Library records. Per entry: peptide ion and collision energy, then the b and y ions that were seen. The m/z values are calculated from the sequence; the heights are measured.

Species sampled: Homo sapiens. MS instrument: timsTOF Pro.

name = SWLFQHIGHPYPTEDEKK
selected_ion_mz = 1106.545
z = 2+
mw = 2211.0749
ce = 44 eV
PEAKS
274.119, 36.0 <b2>
387.203, 16.9 <b3>
519.277, 32.2 <y4>
662.330, 31.8 <b5>
799.389, 16.1 <b6>
846.420, 11.1 <y7>
912.473, 8.0 <b7>
969.494, 3.8 <b8>
1009.484, 10.0 <y8>
1106.536, 64.4 <y9>
1106.553, 100.0 <b9>
1300.617, 16.9 <y11>
1366.669, 12.3 <b11>
1550.760, 5.0 <y13>

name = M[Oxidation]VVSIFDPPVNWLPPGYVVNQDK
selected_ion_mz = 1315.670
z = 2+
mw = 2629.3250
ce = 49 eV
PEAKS
346.180, 81.8 <b3>
433.212, 100.0 <b4>
546.296, 95.5 <b5>
603.310, 33.3 <y5>
693.364, 84.9 <b6>
808.391, 33.3 <b7>
1019.516, 51.5 <y9>
1116.568, 66.7 <y10>
1215.608, 33.3 <b11>
1514.771, 83.3 <b13>

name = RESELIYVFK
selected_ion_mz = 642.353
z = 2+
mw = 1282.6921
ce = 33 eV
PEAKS
294.181, 85.1 <y2>
373.183, 21.8 <b3>
393.250, 37.5 <y3>
502.226, 10.3 <b4>
556.313, 34.9 <y4>
615.310, 33.0 <b5>
669.397, 3.8 <y5>
728.394, 100.0 <b6>
891.457, 22.6 <b7>
990.525, 27.6 <b8>
998.556, 21.5 <y8>
1137.594, 4.2 <b9>

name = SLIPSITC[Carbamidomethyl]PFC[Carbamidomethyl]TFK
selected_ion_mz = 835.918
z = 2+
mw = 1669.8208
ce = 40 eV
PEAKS
201.123, 100.0 <b2>
555.260, 61.5 <y4>
702.328, 28.2 <y5>
799.381, 82.0 <y6>
959.411, 26.9 <y7>
1060.459, 94.9 <y8>
1173.543, 46.1 <y9>
1260.575, 16.7 <y10>
1357.628, 75.6 <y11>